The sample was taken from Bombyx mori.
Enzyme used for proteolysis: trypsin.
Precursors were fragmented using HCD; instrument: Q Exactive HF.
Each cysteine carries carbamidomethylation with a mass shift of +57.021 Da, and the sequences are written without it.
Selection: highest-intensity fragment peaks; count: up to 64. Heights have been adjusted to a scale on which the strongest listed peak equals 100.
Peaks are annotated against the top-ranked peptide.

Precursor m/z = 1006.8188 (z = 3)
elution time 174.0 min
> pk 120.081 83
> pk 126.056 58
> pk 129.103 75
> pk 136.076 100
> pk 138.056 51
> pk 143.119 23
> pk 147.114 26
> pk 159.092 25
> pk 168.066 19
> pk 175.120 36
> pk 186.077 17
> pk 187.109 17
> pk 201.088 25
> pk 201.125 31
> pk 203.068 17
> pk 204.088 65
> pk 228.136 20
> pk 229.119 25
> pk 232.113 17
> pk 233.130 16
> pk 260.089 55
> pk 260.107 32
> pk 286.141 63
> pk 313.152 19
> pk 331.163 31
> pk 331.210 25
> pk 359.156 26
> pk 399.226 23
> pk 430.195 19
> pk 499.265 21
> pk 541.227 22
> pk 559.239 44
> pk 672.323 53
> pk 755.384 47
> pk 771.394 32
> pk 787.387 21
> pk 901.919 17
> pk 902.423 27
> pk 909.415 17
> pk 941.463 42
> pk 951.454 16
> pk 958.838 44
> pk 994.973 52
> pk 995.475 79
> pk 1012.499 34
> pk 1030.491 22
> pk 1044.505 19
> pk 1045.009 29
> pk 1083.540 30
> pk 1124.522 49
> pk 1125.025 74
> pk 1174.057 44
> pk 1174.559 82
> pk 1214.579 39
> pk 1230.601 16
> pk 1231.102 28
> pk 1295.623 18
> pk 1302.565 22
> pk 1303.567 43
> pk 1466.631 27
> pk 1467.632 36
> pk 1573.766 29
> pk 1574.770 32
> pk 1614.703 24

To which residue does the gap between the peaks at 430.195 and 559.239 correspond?
Spacing 129.044 -> glutamate (E), residue mass 129.043.

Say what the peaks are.
147.114 → y1
499.265 → y4
755.384 → y7
941.463 → y8
1012.499 → y9
1083.540 → y10
1214.579 → y11
1573.766 → y14
787.387 → y14++
901.919 → y16++
951.454 → y17++
994.973 → y18++
1044.505 → y19++
1124.522 → y20++
1174.057 → y21++
1230.601 → y22++
203.068 → b2
260.089 → b3
359.156 → b4
430.195 → b5
559.239 → b6
672.323 → b7
771.394 → b8
1030.491 → b10
129.103 → y1-H2O
995.475 → y9-NH3
541.227 → b6-H2O
331.163 → a4
187.109 → int VS
201.088 → int AE
228.136 → int GVA
232.113 → int VC-CO
260.107 → int VC
136.076 → immonium Y
159.092 → immonium W
902.423 → y16++ M+1
1045.009 → y19++ M+1
1125.025 → y20++ M+1
1174.559 → y21++ M+1
1231.102 → y22++ M+1
1574.770 → y14 M+1

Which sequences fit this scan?
SDGVAEIVCVSVNDPYVMAAWGAQHNTK - 99%
Likely co-fragmented peptide: DLGLFYGSSYFCGPDGVR (2+, m/z 1005.47): y1 175.120, b2 229.119, b3 286.141, y3 331.210, b4 399.226, b13 1467.632